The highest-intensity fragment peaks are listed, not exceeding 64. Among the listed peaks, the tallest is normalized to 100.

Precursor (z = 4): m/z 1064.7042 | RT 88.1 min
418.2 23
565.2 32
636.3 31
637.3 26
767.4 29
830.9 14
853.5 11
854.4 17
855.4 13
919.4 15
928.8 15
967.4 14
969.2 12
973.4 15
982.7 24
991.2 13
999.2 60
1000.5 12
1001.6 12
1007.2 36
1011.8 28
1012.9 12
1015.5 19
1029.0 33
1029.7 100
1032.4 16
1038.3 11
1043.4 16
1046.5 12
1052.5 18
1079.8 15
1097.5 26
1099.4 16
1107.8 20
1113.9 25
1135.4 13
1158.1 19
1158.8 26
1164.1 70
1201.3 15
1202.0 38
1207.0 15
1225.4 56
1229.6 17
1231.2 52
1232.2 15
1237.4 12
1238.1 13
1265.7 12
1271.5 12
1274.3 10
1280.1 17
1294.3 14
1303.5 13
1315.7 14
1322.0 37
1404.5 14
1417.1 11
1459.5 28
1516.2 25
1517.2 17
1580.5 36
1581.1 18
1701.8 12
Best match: EGVMEFLLMNHPLDC(+57.02)PIC(+57.02)DQGGEC(+57.02)DLQDQSMAFGADR [90%]
Mods: carbamidomethylation on C15, carbamidomethylation on C18 and carbamidomethylation on C24
Chemical formula: C176H271N49O62S6
Precursor error: -0.2 ppm
Intensity explained: 31%
Backbone bonds with an ion: 12 of 36
Neutral mass: 4254.788 Da
Residues whose order the peaks leave open: E1-L8, M9-D14, C15-I17, C18-E23, C24-D25, D28-Q29, G34-R37
Identified fragments: 999.2 (b17^2), 1225.4 (y11), 1322.0 (b23^2), 1580.5 (b27^2), 565.2 (y5), 636.3 (y6), 767.4 (y7), 1459.5 (b25^2), 1097.5 (y10), 1516.2 (b26^2), 418.2 (y4), 854.4 (y8), 919.4 (b8), 1315.7 (y23^2), 1701.8 (b29^2)

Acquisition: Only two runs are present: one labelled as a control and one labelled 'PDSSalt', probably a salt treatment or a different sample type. Digest: trypsin. The experiment used CID for fragmentation. Fragment masses are of low resolution, good to about 0.5 m/z.